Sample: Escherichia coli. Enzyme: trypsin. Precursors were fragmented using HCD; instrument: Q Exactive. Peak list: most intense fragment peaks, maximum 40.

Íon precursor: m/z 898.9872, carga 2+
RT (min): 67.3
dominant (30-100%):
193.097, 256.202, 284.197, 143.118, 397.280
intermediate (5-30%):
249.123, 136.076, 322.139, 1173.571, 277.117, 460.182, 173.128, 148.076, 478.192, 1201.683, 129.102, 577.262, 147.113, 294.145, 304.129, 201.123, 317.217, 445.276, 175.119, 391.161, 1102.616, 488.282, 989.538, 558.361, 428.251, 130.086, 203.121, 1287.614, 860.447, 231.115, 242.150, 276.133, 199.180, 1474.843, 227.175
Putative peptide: [Carbamidomethyl]-ILLINPTDSDAVGNAVK
Confidence: 0.70
Alternatives: none
Measured neutral mass: 1795.960 Da
Fragment ions:
y1: 147.113
y3: 317.217
y5: 488.282
y9: 860.447
y12: 1173.571
y13: 1287.614
b2: 284.197
b3: 397.280
y1-H2O: 129.102
y1-NH3: 130.086
a1: 143.118
a2: 256.202
internal LL-CO: 199.180
internal LL: 227.175